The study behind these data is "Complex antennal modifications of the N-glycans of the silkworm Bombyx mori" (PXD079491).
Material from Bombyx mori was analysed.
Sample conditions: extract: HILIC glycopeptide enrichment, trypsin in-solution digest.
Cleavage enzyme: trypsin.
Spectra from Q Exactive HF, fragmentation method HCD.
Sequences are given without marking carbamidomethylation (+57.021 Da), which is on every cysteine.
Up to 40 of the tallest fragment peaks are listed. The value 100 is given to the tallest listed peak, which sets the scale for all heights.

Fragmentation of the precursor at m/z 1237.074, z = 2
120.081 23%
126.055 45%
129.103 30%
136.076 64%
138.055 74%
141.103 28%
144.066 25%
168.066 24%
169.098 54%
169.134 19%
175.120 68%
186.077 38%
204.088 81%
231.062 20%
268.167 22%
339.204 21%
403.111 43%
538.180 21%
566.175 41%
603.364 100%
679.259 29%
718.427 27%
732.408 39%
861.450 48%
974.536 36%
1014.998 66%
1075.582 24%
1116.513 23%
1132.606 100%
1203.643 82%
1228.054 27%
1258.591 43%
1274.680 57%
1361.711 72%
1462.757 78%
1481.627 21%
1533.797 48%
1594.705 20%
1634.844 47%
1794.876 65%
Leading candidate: DDGDYICTATSAAGTIEEPFAIR
Est. probability: 99%
Modifications: only the fixed ones
Formula: C105H161N27O40S
Intensity explained: 63%
Backbone bonds with an ion: 17 of 22
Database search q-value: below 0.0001
Measured neutral mass: 2472.133 Da
Residues the ladder does not order: G3-D4, P19-I22
Explained peaks:
120.081 imm F
136.076 imm Y
175.120 y1
231.062 b2
403.111 b4
538.180 a5
566.175 b5
603.364 y5
679.259 b6
732.408 y6
861.450 y7
974.536 y8
1075.582 y9
1132.606 y10
1203.643 y11
1228.054 parent-H2O++
1274.680 y12
1361.711 y13
1462.757 y14
1533.797 y15
1634.844 y16
1794.876 y17